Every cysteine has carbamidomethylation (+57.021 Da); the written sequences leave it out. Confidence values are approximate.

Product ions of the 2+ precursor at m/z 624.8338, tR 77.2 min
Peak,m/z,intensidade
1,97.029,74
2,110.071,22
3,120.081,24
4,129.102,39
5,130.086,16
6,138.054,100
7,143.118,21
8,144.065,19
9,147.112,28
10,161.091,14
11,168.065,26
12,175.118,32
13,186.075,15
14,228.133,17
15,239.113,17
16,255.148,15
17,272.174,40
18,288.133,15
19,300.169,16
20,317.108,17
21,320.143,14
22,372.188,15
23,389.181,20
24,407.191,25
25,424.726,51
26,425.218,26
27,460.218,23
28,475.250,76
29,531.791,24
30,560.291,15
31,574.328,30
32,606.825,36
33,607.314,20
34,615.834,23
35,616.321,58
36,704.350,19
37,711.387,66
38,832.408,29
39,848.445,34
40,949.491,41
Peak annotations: 175.118 y1; 574.328 y5; 711.387 y6; 848.445 y7; 424.726 y7²⁺; 949.491 y8; 475.250 y8²⁺; 531.791 y9²⁺; 300.169 b2; 272.174 a2; 616.321 prec-NH3²⁺; 228.133 int NL; 239.113 int TH; 110.071 H immonium
Peptide matches:
#1 WLTHHNLATR, probability 99%
Mods: none
Formula: C56H85N19O14
Precursor error: +0.6 ppm
Share of listed intensity explained: 43%
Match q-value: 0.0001
Neutral mass: 1247.653 Da
Stretches of unproven order: N6-T9

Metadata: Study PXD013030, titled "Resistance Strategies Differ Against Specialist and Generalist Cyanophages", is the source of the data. For digestion, trypsin was used. Fragmentation by HCD; spectra measured on Q Exactive.